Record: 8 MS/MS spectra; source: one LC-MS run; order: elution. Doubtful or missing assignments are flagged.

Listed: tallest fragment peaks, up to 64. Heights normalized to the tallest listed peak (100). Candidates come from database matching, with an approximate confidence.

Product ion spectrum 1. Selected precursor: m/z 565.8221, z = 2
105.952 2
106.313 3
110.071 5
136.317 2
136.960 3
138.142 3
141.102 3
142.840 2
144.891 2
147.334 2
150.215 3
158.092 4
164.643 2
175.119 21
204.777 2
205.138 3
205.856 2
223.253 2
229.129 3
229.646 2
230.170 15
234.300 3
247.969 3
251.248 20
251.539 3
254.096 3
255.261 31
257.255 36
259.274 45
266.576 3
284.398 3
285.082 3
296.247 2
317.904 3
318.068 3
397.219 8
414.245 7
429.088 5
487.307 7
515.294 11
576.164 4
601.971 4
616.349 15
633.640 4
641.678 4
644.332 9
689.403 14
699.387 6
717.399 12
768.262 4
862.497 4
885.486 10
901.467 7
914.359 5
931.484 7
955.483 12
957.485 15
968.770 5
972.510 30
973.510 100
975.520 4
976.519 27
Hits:
1. K(tmt)EETPAAR: 50%
2. (tmt)-KEETPAAR: 25%
3. anything else: 25%
Neutral mass: 1129.630 Da
Peak annotations under the best match:
m/z 158.092: y1-NH3
m/z 175.119: y1
m/z 229.129: y2-NH3
m/z 230.170: cleaved tag
m/z 397.219: y4-NH3
m/z 414.245: y4
m/z 487.307: b2
m/z 515.294: y5
m/z 616.349: b3
m/z 644.332: y6
m/z 689.403: a4
m/z 699.387: b4-H2O
m/z 717.399: b4
m/z 885.486: b6

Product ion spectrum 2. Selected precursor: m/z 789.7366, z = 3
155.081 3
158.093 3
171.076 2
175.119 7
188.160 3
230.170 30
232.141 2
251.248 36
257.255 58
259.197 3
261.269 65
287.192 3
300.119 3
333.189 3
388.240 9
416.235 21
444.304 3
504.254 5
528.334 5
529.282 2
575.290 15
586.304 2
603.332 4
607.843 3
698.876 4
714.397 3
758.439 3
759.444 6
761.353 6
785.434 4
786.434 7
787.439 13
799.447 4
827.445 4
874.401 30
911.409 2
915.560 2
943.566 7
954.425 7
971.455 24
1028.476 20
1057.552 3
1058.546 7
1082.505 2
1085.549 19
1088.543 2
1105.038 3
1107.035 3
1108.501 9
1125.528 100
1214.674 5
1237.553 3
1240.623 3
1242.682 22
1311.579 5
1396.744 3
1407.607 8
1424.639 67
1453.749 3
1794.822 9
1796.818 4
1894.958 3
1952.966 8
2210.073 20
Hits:
1. (tmt)-GEP(ox)GK(tmt)P(ox)GEPGPP(ox)GEAGNTGR: 75%
2. anything else: 25%
Neutral mass: 2366.188 Da
Peak annotations:
m/z 155.081: internal PG
m/z 158.093: y1-NH3
m/z 171.076: internal P(ox)G
m/z 175.119: y1
m/z 230.170: cleaved tag
m/z 232.141: y2
m/z 259.197: a1
m/z 287.192: b1
m/z 300.119: internal EP(ox)G
m/z 333.189: y3
m/z 388.240: a2
m/z 416.235: b2
m/z 504.254: y5
m/z 528.334: internal P(ox)GK(tmt)
m/z 529.282: b3
m/z 575.290: y6
m/z 586.304: b4
m/z 698.876: b10^2
m/z 761.353: y8
m/z 827.445: internal P(ox)GK(tmt)P(ox)GE
m/z 874.401: y9
m/z 943.566: b5
m/z 954.425: y10-NH3
m/z 971.455: y10
m/z 1028.476: y11
m/z 1108.501: y12-NH3
m/z 1125.528: y12
m/z 1214.674: a8
m/z 1237.553: y13-NH3
m/z 1242.682: b8
m/z 1396.744: b10
m/z 1407.607: y15-NH3
m/z 1424.639: y15

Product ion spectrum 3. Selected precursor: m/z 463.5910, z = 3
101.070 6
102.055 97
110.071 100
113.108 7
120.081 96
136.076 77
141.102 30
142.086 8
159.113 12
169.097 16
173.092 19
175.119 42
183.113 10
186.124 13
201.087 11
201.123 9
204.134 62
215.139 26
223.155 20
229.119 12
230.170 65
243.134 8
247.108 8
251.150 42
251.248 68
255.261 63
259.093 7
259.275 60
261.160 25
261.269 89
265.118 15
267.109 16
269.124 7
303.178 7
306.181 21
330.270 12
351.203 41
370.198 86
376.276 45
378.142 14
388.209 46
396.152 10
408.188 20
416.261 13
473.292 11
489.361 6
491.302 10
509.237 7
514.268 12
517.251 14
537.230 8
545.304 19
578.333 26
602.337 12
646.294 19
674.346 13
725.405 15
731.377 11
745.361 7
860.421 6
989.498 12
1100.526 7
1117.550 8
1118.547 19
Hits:
1. LEDK(tmt)EELQR: 90%
Protein match: IF rod domain-containing protein (MGAL_10B045472, A0A8B6FYZ0) | Neutral mass: 1387.751 Da
Peak annotations:
m/z 101.070: imm Q
m/z 102.055: imm E
m/z 175.119: y1
m/z 215.139: a2
m/z 230.170: cleaved tag
m/z 243.134: b2
m/z 303.178: y2
m/z 416.261: y3
m/z 545.304: y4
m/z 674.346: y5

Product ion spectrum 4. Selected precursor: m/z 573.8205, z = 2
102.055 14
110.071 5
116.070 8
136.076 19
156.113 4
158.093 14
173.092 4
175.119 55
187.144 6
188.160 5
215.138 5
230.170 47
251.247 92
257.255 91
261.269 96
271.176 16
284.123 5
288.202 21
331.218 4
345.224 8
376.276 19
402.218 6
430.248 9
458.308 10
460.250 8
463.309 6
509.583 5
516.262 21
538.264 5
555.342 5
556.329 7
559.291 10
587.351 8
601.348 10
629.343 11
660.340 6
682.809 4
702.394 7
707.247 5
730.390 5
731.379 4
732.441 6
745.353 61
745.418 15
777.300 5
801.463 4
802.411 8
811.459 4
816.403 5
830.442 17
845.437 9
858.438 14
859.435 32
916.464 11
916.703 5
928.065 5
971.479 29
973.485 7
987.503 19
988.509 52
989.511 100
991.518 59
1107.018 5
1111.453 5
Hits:
1. (tmt)-AEEEGILR as its M+1 isotope: 90%
Neutral mass: 1145.626 Da (M+1 peak)
Peak annotations:
m/z 102.055: imm E
m/z 158.093: y1-NH3
m/z 175.119: y1
m/z 230.170: cleaved tag
m/z 271.176: y2-NH3
m/z 288.202: y2
m/z 430.248: b2
m/z 458.308: y4
m/z 559.291: b3
m/z 587.351: y5
m/z 745.353: b5
m/z 830.442: a6
m/z 845.437: y7
m/z 858.438: b6
Likely co-fragmented peptide: (tmt)-GDNITELR, 2+, precursor 573.82. Ions: b2 402.218, b3 516.262, b4 629.343, b5 730.390, y6 745.418, b6 859.435

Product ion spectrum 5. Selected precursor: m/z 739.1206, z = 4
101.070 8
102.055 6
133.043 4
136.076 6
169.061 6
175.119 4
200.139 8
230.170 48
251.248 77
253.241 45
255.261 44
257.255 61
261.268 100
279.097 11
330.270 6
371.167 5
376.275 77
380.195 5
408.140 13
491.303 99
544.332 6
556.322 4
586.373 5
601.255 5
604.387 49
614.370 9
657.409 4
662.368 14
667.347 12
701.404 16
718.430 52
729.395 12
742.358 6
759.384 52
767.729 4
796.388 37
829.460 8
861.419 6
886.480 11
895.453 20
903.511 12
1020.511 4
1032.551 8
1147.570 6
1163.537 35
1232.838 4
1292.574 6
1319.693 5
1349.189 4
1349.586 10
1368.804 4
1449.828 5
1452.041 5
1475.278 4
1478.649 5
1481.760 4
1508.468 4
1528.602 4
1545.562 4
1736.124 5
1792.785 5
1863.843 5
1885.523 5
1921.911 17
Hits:
1. (tmt)-REEN(deam)GK(tmt)EIC(cam)C(cam)ADEGQNLDK(tmt): 90%
Protein match: Tumor necrosis factor ligand superfamily member 10 (MGAL_10B011385, A0A8B6DJQ5) | Neutral mass: 2952.453 Da
Peak annotations:
m/z 101.070: imm Q
m/z 102.055: imm E
m/z 133.043: imm C(cam)
m/z 230.170: cleaved tag
m/z 376.275: y1
m/z 380.195: b4^2
m/z 491.303: y2
m/z 544.332: internal GK(tmt)E
m/z 586.373: y3-H2O
m/z 604.387: y3
m/z 657.409: internal GK(tmt)EI
m/z 701.404: y4-NH3
m/z 718.430: y4
m/z 742.358: b4-NH3
m/z 759.384: b4
m/z 829.460: y5-NH3
m/z 886.480: y6-NH3
m/z 903.511: y6
m/z 1032.551: y7
m/z 1147.570: y8
m/z 1921.911: b12

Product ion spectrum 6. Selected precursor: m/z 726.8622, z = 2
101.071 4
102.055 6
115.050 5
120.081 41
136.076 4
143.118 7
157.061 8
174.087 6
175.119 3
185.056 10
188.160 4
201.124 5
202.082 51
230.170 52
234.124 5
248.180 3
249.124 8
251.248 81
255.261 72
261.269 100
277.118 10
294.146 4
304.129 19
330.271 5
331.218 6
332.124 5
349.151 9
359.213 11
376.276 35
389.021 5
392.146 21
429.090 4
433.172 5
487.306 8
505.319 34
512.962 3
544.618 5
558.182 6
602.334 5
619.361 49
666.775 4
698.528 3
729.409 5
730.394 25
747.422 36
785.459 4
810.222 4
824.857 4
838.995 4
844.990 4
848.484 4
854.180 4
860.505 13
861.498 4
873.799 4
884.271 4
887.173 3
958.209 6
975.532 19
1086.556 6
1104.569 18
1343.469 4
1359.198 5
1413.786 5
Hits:
1. SNFEDLQNEK(tmt): 99%
Protein match: Sperm microtubule inner protein 1 C-terminal domain-containing protein (MGAL_10B024071, A0A8B6G6D6) | Neutral mass: 1451.710 Da
Peak annotations:
m/z 101.071: imm Q
m/z 102.055: imm E
m/z 120.081: imm F
m/z 174.087: a2
m/z 185.056: b2-NH3
m/z 202.082: b2
m/z 230.170: cleaved tag
m/z 249.124: internal FE-CO
m/z 277.118: internal FE
m/z 332.124: b3-NH3
m/z 349.151: b3
m/z 376.276: y1
m/z 392.146: internal FED
m/z 487.306: y2-H2O
m/z 505.319: y2
m/z 602.334: y3-NH3
m/z 619.361: y3
m/z 729.409: y4-H2O
m/z 730.394: y4-NH3
m/z 747.422: y4
m/z 860.505: y5
m/z 975.532: y6
m/z 1086.556: y7-H2O
m/z 1104.569: y7

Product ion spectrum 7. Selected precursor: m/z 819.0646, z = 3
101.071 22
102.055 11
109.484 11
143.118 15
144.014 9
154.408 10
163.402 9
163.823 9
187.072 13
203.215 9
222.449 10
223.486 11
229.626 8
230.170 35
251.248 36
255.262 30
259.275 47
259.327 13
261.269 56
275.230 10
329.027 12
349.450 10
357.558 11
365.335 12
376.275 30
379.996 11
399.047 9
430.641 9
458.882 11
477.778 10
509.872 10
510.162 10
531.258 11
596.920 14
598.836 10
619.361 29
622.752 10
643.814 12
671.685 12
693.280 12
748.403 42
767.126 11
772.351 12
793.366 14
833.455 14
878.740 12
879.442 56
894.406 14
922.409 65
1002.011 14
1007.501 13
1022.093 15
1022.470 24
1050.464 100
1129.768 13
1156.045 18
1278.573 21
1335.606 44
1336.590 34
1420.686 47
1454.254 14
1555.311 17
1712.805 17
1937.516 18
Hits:
1. VRYEMNEQVEGLQMENEK(tmt): 99%
Protein match: Rootletin (MGAL_10B030738, A0A8B6DTX0) | Neutral mass: 2454.172 Da
Peak annotations:
m/z 101.071: imm Q
m/z 102.055: imm E
m/z 230.170: cleaved tag
m/z 376.275: y1
m/z 531.258: b4-NH3
m/z 619.361: y3
m/z 748.403: y4
m/z 793.366: b6
m/z 879.442: y5
m/z 922.409: b7
m/z 1007.501: y6
m/z 1022.470: a8
m/z 1050.464: b8
m/z 1278.573: b10
m/z 1335.606: b11

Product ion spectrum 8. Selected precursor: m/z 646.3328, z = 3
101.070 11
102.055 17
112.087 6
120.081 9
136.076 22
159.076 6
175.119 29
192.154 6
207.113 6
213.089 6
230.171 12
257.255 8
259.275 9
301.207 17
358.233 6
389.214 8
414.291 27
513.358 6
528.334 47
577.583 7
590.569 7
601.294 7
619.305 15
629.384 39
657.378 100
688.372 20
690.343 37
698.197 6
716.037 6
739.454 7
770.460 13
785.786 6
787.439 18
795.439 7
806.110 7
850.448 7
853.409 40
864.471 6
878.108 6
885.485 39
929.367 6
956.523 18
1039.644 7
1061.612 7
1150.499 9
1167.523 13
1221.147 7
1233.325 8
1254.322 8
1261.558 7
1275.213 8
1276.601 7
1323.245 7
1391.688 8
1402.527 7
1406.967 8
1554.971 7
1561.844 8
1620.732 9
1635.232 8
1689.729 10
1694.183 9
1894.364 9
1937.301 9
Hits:
1. (tmt)-AINELN(deam)AQYATEVDR: 99%
Protein match: Uncharacterized protein (MGAL_10B077567, A0A8B6HIW0) | Neutral mass: 1935.977 Da
Peak annotations:
m/z 101.070: imm Q
m/z 102.055: imm E
m/z 112.087: imm R-NH3
m/z 136.076: imm Y
m/z 175.119: y1
m/z 230.171: cleaved tag
m/z 301.207: b1
m/z 389.214: y3
m/z 414.291: b2
m/z 528.334: b3
m/z 601.294: y5-H2O
m/z 619.305: y5
m/z 629.384: a4
m/z 657.378: b4
m/z 690.343: y6
m/z 770.460: b5
m/z 853.409: y7
m/z 885.485: b6
m/z 956.523: b7
m/z 1150.499: y10-NH3
m/z 1167.523: y10

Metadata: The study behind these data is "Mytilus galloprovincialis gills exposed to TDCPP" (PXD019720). Sample species: Mytilus galloprovincialis. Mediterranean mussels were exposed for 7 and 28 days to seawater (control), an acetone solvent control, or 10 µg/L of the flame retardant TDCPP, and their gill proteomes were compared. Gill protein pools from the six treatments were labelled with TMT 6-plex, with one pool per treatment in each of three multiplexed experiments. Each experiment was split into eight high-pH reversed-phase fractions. The sample: run type: fraction series; material: gills; mixed conditions: control, solvent control (acetone) and TDCPP 10 µg/L at 7 and 28 days; extract: high pH reversed-phase peptide fraction; fraction: fraction 1. Digestion was done with trypsin. Instrument of acquisition: LTQ Orbitrap Elite.